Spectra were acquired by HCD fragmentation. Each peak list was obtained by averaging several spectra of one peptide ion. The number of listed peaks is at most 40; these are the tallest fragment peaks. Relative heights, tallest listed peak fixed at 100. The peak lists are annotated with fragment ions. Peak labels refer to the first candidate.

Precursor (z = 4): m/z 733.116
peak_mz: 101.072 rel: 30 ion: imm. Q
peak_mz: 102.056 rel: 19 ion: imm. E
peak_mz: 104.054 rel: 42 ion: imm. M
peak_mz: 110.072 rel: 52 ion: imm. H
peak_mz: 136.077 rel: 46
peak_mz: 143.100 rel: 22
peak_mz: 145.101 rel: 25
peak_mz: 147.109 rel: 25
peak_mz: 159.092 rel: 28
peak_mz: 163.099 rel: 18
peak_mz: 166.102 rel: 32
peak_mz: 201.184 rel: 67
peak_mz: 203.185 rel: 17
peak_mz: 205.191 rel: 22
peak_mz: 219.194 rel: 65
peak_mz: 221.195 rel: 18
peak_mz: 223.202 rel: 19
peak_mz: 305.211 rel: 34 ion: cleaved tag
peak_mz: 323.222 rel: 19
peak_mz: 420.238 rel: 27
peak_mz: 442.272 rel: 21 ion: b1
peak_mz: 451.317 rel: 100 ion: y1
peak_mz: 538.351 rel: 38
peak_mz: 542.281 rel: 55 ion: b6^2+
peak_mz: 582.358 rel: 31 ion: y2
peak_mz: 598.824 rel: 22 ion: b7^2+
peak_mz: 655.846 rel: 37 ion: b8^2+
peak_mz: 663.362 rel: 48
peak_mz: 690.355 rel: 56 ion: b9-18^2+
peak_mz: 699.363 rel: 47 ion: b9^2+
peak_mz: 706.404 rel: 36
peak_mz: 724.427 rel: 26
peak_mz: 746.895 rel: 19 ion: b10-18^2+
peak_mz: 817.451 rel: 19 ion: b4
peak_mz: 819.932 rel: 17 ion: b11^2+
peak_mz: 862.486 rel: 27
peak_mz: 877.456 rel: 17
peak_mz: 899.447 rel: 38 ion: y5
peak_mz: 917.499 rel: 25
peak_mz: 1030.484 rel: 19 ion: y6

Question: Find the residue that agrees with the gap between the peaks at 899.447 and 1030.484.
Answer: Observed 131.037, residue mass 131.040, matched to methionine (M).

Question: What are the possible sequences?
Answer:
  [+304.2054]-HFIDHEINSIQNFMSDDMK[+304.2054] (0.99)

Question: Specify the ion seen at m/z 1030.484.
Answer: The peak at m/z 1030.484 is the ion y6, which here means the last 6 residues (MSDDMK), charge 1+.